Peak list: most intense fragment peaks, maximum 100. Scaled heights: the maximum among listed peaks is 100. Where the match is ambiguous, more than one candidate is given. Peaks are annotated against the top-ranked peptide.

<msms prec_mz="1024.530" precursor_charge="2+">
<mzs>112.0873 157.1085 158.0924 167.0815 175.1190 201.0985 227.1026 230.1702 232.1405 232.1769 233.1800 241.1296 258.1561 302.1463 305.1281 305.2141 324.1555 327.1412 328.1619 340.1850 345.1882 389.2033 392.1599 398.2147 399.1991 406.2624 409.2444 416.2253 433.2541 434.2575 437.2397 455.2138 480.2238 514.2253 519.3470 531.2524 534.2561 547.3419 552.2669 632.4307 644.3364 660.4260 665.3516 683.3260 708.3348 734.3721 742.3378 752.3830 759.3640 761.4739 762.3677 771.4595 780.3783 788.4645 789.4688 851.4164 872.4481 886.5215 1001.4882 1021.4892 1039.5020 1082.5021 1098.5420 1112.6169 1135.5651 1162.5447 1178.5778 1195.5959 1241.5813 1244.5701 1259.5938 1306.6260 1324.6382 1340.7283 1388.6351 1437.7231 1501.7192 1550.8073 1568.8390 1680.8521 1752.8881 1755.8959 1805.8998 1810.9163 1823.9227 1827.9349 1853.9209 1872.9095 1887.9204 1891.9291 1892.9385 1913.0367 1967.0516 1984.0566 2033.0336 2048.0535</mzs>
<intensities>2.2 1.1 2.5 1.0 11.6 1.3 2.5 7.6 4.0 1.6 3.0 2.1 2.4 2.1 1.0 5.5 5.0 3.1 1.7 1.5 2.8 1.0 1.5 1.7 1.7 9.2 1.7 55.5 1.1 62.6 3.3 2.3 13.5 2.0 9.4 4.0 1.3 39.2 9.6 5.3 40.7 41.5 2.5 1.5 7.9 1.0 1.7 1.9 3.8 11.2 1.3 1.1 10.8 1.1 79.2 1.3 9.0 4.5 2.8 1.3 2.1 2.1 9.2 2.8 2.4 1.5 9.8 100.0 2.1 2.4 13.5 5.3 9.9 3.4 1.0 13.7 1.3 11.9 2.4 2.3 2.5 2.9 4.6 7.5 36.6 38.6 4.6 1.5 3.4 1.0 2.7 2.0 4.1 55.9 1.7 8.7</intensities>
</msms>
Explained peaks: 1195.5959 y_11-CH4SO; 789.4688 b_4; 434.2575 b_1; 416.2253 y_4-CH4SO; 660.4260 b_3; 644.3364 y_6-CH4SO; 547.3419 b_2; 1437.7231 y_13-CH4SO; 1259.5938 y_11; 480.2238 y_4; 1550.8073 y_14-CH4SO; 175.1190 y_1; 761.4739 a_4; 1324.6382 y_12-CH4SO; 552.2669 int. PPEID; 519.3470 a_2; 1098.5420 y_10-CH4SO; 406.2624 a_1; 872.4481 y_8-CH4SO; 2048.0535 precursor; 708.3348 y_6; 305.2141 cleaved tag; 632.4307 a_3; 324.1555 int. EPP; 886.5215 b_5; 531.2524 y_5-CH4SO; 759.3640 y_7-CH4SO; 1340.7283 b_9; 437.2397 int. LEPP; 345.1882 y_3-CH4SO; 1001.4882 y_9-CH4SO; 1112.6169 b_7; 665.3516 int. PPEIDL; 158.0924 y_1-NH3; 258.1561 y_2-CH4SO; 1568.8390 b_11; 455.2138 int. PEID; 112.0873 imm. R-NH3; 1241.5813 y_11-H2O; 1162.5447 y_10; 683.3260 int. PEIDLD; 340.1850 int. LEP; 392.1599 y_3-NH3; 1501.7192 y_13; 771.4595 b_4-H2O; 157.1085 y_1-H2O; 1388.6351 y_12; 305.1281 y_2-NH3
Proposed peptides:
1. [TMTpro]-EILEPPEIDLDASM[Oxidation]R [0.99]
Mods: a TMTpro tag on the N-terminus and oxidation on M14 | Formula: C82[13C]7H147N19[15N]2O31S | Share of listed intensity explained: 71% | Bond coverage: 9 of 14 | Source protein: Titin (TTN, Q8WZ42) | Taxon: Homo sapiens | Neutral mass: 2047.045 Da

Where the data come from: The sample was sourced from Homo sapiens. Cleaved with trypsin. The measurements were made on Q Exactive HF-X. Processing: isotope clusters collapsed and converted to charge 1; other peaks left as measured.